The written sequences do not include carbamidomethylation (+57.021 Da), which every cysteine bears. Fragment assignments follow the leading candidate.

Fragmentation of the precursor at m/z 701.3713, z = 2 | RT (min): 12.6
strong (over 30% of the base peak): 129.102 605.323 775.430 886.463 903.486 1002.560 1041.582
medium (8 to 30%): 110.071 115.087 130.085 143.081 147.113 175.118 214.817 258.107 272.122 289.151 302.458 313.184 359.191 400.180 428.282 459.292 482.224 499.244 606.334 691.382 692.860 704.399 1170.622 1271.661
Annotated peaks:
y1	147.113
y5	605.323
y6	704.399
y7	775.430
y8	903.486
y9	1002.560
b2	143.081
b3	272.122
b4	400.180
b5	499.244
y1-H2O	129.102
y1-NH3	130.085
y8-NH3	886.463
b5-NH3	482.224
a2	115.087
parent-NH3^2	692.860
int. EQ	258.107
ID: AAEQVQAVSNKEK [99%]
Formula: C58H100N18O22 | Monoisotopic mass: 1400.7260 Da | Precursor error: +1.5 ppm | Matched intensity: 73% | Cleavages seen: 8 of 12 | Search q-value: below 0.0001

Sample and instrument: The material is from Nasonia vitripennis. Proteins were digested with trypsin. Run on Q Exactive HF.